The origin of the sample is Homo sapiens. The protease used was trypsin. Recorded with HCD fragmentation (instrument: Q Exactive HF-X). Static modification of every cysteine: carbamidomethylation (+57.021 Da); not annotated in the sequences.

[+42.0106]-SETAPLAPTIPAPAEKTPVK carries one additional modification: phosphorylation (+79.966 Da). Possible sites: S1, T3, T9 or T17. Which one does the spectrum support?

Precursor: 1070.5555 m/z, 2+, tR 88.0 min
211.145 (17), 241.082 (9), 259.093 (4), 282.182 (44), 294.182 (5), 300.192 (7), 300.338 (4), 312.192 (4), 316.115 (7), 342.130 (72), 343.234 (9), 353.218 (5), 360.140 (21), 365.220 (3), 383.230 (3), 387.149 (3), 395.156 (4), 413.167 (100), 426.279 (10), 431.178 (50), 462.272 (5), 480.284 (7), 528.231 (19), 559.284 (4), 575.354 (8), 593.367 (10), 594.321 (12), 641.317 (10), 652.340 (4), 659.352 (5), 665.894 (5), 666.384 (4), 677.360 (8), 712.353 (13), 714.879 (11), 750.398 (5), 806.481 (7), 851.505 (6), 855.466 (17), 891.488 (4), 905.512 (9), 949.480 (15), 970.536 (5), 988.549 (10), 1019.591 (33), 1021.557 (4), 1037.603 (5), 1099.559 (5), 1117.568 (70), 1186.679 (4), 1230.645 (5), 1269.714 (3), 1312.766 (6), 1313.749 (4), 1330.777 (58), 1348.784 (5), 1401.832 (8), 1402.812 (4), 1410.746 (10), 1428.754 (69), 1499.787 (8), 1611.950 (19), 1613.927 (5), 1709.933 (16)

The residue carrying it is T17: [+42.0106]-SETAPLAPTIPAPAEKT[+79.9663]PVK. T17, not T9, is consistent with y8 at 949.480, y10 at 1117.568 and y11 at 1230.645. The site that agrees with b4 at 431.178, y10 at 1117.568 and y13 at 1428.754 is T17 and not T3. On the basis of b4 at 431.178, y10 at 1117.568 and y13 at 1428.754, the site that fits is T17, not S1.

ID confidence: 99%
Peak labels: int PL at 211.145, b2-18 at 241.082, b2 at 259.093, int APL at 282.182, int PTI-18 at 294.182, int PTI at 312.192, b3-18 at 342.130, y3 at 343.234, int APLA at 353.218, b3 at 360.140, int TAPL at 383.230, b4-18 at 413.167, b4 at 431.178, int PLAPT at 480.284, b5 at 528.231, y10^2+ at 559.284, int PLAPTI at 593.367, int PAPAEK at 594.321, b6 at 641.317, y5 at 652.340, y13-98^2+ at 665.894, b7 at 712.353, y13^2+ at 714.879, y14^2+ at 750.398, y16-98^2+ at 806.481, y8-98 at 851.505, y16^2+ at 855.466, y8 at 949.480, y10-98 at 1019.591, prec-98^2+ at 1021.557, y10-18 at 1099.559, y10 at 1117.568, y11 at 1230.645, y13-98 at 1330.777, y13-18 at 1410.746, y13 at 1428.754, y14 at 1499.787, y16-98 at 1611.950, y16 at 1709.933